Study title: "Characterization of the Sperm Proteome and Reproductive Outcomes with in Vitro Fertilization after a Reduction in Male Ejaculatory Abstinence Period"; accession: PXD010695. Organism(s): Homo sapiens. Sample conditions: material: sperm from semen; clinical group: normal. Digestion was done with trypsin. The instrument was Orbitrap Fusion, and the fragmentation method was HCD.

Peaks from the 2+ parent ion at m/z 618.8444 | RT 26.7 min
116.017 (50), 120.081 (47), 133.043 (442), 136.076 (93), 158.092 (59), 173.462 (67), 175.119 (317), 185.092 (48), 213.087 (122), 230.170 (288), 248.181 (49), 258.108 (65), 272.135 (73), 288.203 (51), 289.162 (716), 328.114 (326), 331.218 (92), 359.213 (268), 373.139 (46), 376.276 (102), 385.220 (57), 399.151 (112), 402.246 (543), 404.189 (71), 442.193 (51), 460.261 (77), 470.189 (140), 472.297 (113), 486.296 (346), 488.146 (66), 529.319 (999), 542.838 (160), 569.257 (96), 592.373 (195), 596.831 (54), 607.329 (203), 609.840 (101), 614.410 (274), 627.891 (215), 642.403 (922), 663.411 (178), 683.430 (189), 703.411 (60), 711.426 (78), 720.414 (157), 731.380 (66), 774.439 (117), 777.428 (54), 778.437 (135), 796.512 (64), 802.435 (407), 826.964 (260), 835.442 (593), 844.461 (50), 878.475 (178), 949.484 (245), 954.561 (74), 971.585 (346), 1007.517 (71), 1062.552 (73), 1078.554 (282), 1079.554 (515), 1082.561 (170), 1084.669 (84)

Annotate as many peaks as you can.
{"y1": 175.12, "y2": 288.20, "y3": 402.25, "y6": 777.43, "y7": 878.48, "b1": 359.21, "b2": 460.26, "b3": 607.33, "b4": 720.41, "b5": 835.44, "b6": 949.48, "y1-NH3": 158.09, "y3-NH3": 385.22, "a1": 331.22, "p-H2O^2": 609.84, "immonium F": 120.08, "tag ion": 230.17}

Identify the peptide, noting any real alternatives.
[TMT6plex]-ETFLDNLR
ID confidence: 99%

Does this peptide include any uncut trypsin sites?
None were missed.

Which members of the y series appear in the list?
y1, y2, y3, y6 and y7.

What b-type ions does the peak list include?
b1, b2, b3, b4, b5 and b6.

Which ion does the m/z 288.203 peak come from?
m/z 288.203 is y2: the last 2 residues (LR), charge 1+.